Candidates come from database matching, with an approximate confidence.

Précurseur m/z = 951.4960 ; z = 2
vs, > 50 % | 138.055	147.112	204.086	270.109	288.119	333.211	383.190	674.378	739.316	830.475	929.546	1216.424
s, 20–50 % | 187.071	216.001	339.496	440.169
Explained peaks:
147.112: y1
333.211: y3
674.378: y6
830.475: y8
929.546: y9
187.071: b2
288.119: b3
270.109: b3-H2O
383.190: b4-H2O
Peptide candidates:
1) DATLSAGDEIVGVNNISVK	probable
PTMs: none | Calculated mass: 1900.9742 Da | Explained intensity: 66% | From protein: PRKCA-binding protein (TRIADDRAFT_53974, B3RMJ9) | Protein positions: 53-71 | Observed mass: 1900.977 Da | Order not shown by the fragments: D1-A2, L4-I10, G12-V13, N14-I16, S17-V18

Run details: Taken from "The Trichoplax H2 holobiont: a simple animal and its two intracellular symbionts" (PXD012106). Species sampled: Trichoplax sp. H2. Protein cleavage by trypsin. Instrument: Q Exactive, HCD.